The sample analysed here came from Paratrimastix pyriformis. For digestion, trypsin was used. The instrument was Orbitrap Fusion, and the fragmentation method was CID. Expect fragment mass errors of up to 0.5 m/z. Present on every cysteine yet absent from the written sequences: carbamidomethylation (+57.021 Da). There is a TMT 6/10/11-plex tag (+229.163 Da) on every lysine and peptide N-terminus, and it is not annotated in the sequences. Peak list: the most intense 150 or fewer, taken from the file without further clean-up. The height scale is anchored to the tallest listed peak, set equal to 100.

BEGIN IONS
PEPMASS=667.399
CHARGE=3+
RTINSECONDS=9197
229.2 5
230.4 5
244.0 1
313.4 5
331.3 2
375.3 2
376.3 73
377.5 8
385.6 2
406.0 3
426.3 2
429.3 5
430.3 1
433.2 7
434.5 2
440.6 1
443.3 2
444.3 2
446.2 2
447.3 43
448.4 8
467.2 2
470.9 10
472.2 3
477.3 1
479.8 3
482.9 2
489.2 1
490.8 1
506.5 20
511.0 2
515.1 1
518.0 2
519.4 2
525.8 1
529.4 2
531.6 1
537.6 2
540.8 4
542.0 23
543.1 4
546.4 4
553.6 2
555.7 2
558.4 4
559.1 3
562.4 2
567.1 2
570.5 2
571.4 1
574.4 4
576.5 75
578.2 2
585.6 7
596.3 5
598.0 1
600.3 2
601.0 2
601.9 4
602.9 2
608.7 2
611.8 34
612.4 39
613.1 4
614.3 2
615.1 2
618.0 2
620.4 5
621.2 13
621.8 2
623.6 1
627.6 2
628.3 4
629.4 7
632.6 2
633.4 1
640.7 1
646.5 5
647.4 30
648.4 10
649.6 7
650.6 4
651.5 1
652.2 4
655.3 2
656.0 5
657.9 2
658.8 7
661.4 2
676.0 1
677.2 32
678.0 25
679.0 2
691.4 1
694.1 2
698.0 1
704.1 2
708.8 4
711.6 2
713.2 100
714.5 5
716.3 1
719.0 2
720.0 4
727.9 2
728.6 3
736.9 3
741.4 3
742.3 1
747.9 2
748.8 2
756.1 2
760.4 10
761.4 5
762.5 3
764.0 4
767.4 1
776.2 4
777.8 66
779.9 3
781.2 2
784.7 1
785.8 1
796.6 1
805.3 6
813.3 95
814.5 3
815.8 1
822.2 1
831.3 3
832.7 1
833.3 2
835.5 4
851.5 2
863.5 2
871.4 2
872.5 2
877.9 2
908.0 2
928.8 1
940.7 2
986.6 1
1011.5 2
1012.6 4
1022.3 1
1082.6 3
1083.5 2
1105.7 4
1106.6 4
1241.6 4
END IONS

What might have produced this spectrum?
#1 GEVLLQAAASALAEAK - very strong

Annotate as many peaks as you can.
b13 2+ = 713.2, b15 2+ = 813.3, b10-H2O 2+ or y3 = 576.5, y1 = 376.3, b14 2+ = 777.8, y2 = 447.3, b11-H2O 2+ = 611.8, b12 2+ = 677.2, y4 = 647.4, b9 2+ = 542.0, b8 2+ = 506.5, b11 2+ = 621.2, b7 2+ = 470.9, y5 = 760.4, y4 iso1 = 648.4, y1 iso1 = 377.5, y2 iso1 = 448.4, y4-H2O = 629.4, y2-H2O = 429.3, y5 iso1 = 761.4, b9 = 1082.6, b5 = 741.4, b9 iso1 = 1083.5, b5 iso1 = 742.3, y2-H2O iso1 = 430.3

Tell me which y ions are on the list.
y1, y2, y4 and y5.